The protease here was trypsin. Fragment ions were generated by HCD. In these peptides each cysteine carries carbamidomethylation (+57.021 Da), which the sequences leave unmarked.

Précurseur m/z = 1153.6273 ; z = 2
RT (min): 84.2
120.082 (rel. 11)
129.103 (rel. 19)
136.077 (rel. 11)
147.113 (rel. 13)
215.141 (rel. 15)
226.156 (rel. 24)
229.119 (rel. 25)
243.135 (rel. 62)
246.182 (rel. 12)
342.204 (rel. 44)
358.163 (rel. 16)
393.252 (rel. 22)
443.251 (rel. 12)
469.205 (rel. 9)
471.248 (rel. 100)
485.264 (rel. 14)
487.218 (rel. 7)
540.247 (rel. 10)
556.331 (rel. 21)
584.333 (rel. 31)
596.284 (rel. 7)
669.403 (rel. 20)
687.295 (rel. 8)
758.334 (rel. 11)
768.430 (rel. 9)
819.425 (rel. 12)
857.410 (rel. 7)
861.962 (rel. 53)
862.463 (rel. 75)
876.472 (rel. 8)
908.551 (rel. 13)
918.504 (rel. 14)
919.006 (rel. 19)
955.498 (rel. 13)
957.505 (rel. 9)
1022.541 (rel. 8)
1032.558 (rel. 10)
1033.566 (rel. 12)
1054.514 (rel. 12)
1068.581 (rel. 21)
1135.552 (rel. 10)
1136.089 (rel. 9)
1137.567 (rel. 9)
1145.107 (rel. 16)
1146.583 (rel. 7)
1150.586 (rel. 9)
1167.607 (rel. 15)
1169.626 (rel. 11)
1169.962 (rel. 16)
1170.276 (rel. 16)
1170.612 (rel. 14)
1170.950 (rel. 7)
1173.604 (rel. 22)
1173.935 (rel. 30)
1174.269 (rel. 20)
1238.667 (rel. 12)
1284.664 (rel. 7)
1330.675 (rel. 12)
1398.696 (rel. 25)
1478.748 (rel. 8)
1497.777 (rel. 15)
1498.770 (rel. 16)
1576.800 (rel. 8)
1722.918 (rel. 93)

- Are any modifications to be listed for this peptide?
  No, none.

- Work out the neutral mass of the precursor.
  First m/z − 1.00728, then × 2: 2305.240 Da.

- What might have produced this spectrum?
  #1 IEVEIPKVNTDLGNDLYFVK (very strong)

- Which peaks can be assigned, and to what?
  - 147.11: y1
- 246.18: y2
- 393.25: y3
- 669.40: y5
- 955.50: y8
- 1068.58: y9
- 1284.66: y11
- 1398.70: y12
- 1497.78: y13
- 1722.92: y15
- 861.96: y15^2
- 918.50: y16^2
- 1032.56: y18^2
- 243.14: b2
- 342.20: b3
- 471.25: b4
- 584.33: b5
- 908.55: b8
- 1238.67: b11
- 819.43: b15^2
- 957.51: b17^2
- 129.10: y1-H2O
- 215.14: a2
- 443.25: a4
- 1145.11: precursor-NH3^2
- 226.16: internal PK
- 229.12: internal EV
- 358.16: internal EVE
- 120.08: imm(F)
- 136.08: imm(Y)
- 862.46: y15^2 isotope
- 919.01: y16^2 isotope
- 1498.77: y13 isotope

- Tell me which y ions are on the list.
  y1, y2, y3, y5, y8, y9, y11, y12, y13, y15, y16 and y18.

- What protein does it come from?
  RNA polymerase-associated protein LEO1 (LEO1, Q8WVC0), residues 358 to 377.